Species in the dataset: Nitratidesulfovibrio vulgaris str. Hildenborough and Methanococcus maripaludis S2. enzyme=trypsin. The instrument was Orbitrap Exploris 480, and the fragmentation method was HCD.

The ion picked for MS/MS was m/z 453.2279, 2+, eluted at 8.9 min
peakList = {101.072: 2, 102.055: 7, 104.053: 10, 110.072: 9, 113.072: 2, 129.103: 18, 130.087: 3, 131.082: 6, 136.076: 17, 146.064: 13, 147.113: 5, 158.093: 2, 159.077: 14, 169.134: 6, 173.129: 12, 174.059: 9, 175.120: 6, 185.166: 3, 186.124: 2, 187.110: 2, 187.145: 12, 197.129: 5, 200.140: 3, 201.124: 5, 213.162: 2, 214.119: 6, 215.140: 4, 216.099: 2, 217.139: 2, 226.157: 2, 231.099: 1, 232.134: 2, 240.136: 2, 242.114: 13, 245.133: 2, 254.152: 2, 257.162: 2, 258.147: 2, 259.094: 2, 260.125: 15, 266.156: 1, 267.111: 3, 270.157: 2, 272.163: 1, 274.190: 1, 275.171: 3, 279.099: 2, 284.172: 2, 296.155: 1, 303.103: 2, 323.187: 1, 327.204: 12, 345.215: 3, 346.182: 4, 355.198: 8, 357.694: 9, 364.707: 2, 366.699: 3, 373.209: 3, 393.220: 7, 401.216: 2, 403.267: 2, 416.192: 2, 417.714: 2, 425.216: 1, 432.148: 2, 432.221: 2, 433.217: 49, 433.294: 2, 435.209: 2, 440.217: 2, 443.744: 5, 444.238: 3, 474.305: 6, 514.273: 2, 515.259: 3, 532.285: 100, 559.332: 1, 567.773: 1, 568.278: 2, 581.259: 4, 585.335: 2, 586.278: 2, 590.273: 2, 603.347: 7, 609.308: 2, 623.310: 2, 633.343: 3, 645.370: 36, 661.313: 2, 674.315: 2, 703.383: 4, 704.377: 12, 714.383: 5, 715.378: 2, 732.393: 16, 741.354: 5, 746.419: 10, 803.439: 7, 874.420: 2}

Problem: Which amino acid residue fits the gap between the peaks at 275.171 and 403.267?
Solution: The spacing comes out at 128.096. That corresponds to lysine (K), residue mass 128.095.

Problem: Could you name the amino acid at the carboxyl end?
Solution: Residue: lysine (K).

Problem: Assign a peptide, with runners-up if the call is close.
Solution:
* (+42.01)-MEEAKQK | 99%

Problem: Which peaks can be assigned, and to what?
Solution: 129.103 y1-H2O, 732.393 y6, 146.064 a1, 104.053 imm. M, 357.694 y6-H2O 2+, 174.059 b1, 102.055 imm. E, 603.347 y5, 474.305 y4, 147.113 y1, 714.383 y6-H2O, 130.087 y1-NH3, 275.171 y2, 366.699 y6 2+, 585.335 y5-H2O, 403.267 y3, 258.147 y2-NH3, 303.103 b2, 101.072 imm. Q, 257.162 y2-H2O, 432.148 b3
Probable second peptide in the scan: TGTIVSNGR, 2+, precursor 452.75. Ions: 159.077 b2, 175.120 y1, 260.125 b3, 346.182 y3, 373.209 b4, 433.217 y4, 532.285 y5, 645.370 y6, 746.419 y7, 803.439 y8